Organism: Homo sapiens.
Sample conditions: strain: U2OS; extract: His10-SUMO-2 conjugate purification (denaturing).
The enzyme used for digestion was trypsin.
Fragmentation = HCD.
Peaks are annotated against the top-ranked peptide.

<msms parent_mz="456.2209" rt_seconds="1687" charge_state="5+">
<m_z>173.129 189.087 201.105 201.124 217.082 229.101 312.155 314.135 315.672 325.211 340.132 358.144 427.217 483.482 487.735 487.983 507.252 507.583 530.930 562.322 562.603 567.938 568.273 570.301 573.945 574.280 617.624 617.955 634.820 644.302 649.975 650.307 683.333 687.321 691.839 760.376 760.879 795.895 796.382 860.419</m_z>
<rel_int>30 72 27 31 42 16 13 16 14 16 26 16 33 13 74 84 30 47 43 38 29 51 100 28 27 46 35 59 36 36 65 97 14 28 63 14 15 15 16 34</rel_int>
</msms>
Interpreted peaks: 570.301 is y10^2, 634.820 is y11^2, 691.839 is y12^2, 760.376 is y13^2, 507.252 is y13^3, 795.895 is y14^2, 530.930 is y14^3, 860.419 is y15^2, 573.945 is y15^3, 617.624 is y16^3, 649.975 is y17^3, 201.124 is b2, 427.217 is b4, 687.321 is b18^3, 683.333 is y12-NH3^2, 312.155 is b3-H2O, 173.129 is a2, 314.135 is SEP internal, 340.132 is EPM-H2O internal, 358.144 is EPM internal, 507.583 is y13^3+i, 574.280 is y15^3+i, 617.955 is y16^3+i, 650.307 is y17^3+i, 760.879 is y13^2+i
Peptide call: ISEPMEAHNEGSNLERHQAK
Reliability: high
Close rivals: none
Formula: C93H149N31O34S | Mass error: +3.4 ppm | Matched intensity: 58% | Cleavages seen: 10 of 19 | Measured neutral mass: 2276.068 Da